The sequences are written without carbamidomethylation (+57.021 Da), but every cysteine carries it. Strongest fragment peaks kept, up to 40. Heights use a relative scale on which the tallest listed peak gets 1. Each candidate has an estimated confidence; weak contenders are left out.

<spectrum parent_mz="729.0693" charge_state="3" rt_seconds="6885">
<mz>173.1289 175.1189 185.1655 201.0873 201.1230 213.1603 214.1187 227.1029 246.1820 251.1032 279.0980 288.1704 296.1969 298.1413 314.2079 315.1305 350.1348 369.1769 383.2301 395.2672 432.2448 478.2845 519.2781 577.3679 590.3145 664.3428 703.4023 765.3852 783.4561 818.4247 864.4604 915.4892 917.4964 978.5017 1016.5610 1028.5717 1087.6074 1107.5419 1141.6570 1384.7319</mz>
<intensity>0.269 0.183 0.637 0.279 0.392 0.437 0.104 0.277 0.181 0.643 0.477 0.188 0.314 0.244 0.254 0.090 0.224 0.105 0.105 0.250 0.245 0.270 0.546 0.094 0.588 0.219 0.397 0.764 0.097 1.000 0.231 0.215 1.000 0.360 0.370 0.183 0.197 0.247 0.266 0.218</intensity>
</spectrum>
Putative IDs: {"LVTVSISTPEAAVVDLASGEVK": 0.99}
PTMs: none; Molecular formula: C96H165N23O34; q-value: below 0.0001; Residues whose order the peaks leave open: L1-V2, V4-T8, P9-A11, G19-E20, V21-K22
Matched peaks: y2 (246.1820) | y4 (432.2448) | y5 (519.2781) | y6 (590.3145) | y7 (703.4023) | y8 (818.4247) | y9 (917.4964) | y10 (1016.5610) | y11 (1087.6074) | y14 (1384.7319) | b2 (213.1603) | b3 (314.2079) | b3-H2O (296.1969) | b4-H2O (395.2672) | b8-H2O (783.4561) | a2 (185.1655) | int(VT-CO) (173.1289) | int(EA) (201.0873) | int(VT) (201.1230) | int(PE) (227.1029) | int(PEA) (298.1413) | int(PEAA) (369.1769)

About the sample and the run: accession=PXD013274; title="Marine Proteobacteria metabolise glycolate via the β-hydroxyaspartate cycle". The analysed material came from Paracoccus denitrificans PD1222. Conditions of this sample: strain: PD1222; material: cells; time: mid-exponential phase; extract: SDS lysate, tryptic peptides (SP3). Enzyme: trypsin. Note that the instrument was Q Exactive.